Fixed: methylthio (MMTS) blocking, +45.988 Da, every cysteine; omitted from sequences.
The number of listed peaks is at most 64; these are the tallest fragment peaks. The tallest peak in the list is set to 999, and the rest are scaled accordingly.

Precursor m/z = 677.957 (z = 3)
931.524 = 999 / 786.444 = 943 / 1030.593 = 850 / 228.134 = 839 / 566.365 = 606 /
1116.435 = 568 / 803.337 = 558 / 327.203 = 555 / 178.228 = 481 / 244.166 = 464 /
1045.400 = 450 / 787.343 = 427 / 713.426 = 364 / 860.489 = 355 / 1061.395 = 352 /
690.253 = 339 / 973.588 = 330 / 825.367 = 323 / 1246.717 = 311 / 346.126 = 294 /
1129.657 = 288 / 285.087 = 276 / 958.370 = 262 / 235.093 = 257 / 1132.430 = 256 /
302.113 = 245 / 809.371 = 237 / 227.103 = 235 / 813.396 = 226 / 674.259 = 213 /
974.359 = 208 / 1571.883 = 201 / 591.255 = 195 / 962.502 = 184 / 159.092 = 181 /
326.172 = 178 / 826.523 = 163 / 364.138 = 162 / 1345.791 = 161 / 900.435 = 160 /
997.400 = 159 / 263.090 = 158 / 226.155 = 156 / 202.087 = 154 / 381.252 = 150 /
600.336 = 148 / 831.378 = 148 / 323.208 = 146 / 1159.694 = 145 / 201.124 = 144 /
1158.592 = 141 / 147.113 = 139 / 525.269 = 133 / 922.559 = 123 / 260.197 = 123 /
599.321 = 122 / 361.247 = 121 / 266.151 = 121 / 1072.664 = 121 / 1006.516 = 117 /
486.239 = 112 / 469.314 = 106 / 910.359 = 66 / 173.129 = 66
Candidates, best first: {"WDPSGMLLASCSDDM(+15.99)TLK": "moderate", "WDPSGM(+15.99)LLASCSDDMTLK": "very weak"}
These differ only in where the modification sits.
Ion assignments (best match): 787.343 -> b7; 1061.395 -> y9; 825.367 -> y7; 1132.430 -> y10; 302.113 -> b2; 674.259 -> b6; 974.359 -> y8; 159.092 -> imm. W; 900.435 -> b8; 997.400 -> y9-CH4SO; 147.113 -> y1; 260.197 -> y2; 361.247 -> y3; 910.359 -> y8-CH4SO
Probable second peptide in the scan: LNVVAFLNELPK/2 at m/z 678.90, with 228.134 -> b2; 244.166 -> y2; 327.203 -> b3; 600.336 -> y5; 860.489 -> y7; 931.524 -> y8; 1030.593 -> y9; 1129.657 -> y10

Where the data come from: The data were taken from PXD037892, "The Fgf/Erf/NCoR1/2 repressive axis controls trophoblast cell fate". The sample comes from Mus musculus. The study asks how Fgf/Erk signalling inhibition in mouse trophoblast stem cells turns the repressor Erf into a partner of the NCoR1/2 co-repressor complex to drive differentiation. Flag-tagged Erf or Tbl1x was pulled down from nuclear extracts of PD0325901-treated cells and interactors were identified by mass spectrometry. These two runs are Tbl1x-3xFlag pull-downs after PD treatment. Conditions of this sample: strain: TSGFP trophoblast stem cell line; material: trophoblast stem cells; genotype: Tbl1x-3xFlag overexpression; treatment: PD0325901; dose: 3 µM; extract: anti-FLAG co-immunoprecipitation of nuclear extract, on-bead digest; method: Orbitrap Fusion Lumos. The proteins underwent trypsin digestion. Peptide fragmentation: HCD.